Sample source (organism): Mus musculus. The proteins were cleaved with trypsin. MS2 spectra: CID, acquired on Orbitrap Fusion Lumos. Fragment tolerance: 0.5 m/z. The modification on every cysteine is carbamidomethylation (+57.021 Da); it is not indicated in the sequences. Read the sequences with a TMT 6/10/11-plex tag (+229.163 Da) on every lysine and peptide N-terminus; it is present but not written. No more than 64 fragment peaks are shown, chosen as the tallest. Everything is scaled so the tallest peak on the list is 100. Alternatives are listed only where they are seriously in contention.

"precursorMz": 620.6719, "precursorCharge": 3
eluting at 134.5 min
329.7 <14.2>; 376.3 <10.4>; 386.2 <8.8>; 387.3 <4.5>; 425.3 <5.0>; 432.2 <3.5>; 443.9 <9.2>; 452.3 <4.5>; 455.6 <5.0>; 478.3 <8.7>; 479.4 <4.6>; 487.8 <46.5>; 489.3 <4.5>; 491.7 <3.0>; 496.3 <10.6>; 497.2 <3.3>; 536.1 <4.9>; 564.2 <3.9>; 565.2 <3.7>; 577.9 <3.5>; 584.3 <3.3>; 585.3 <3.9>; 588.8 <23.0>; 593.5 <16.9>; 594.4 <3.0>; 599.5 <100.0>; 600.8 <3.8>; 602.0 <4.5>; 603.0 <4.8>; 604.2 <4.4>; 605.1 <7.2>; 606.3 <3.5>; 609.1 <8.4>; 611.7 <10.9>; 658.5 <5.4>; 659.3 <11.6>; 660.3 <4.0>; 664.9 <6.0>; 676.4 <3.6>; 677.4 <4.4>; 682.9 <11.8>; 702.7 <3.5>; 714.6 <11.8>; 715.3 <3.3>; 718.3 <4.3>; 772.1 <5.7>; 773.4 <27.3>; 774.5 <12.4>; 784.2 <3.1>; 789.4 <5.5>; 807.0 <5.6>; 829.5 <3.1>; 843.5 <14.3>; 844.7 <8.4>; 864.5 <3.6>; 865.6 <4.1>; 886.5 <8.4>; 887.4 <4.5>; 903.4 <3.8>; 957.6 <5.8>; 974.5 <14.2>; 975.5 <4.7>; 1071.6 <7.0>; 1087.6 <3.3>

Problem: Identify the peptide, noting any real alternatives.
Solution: TM[+15.9949]PTINAINYALHR
How sure: high

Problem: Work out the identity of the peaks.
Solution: 425.3 = y3+, 443.9 = y7++, 478.3 = b2+ or y4-H2O+, 487.8 = b7++, 496.3 = y4+, 497.2 = y4+ isotope, 659.3 = y5+, 660.3 = y5+ isotope, 676.4 = b4+, 682.9 = b10++ or y12-H2O++, 773.4 = y6+, 774.5 = y6+ isotope, 789.4 = b5+, 843.5 = b13++, 886.5 = y7+, 887.4 = y7+ isotope, 903.4 = b6+, 957.6 = y8+, 974.5 = b7+, 975.5 = b7+ isotope, 1071.6 = y9+, 1087.6 = b8+

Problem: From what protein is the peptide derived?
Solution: RPE-retinal G protein-coupled receptor (Rgr, Q9Z2B3), residues 256 to 269.

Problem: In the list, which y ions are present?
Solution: y3, y4, y5, y6, y7, y8 and y9.

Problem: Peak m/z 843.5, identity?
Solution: The identity of the m/z 843.5 peak is b13++: the first 13 residues (TMPTINAINYALH), charge 2+.

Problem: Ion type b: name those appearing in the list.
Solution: b4, b5, b6, b7, b8 and b13.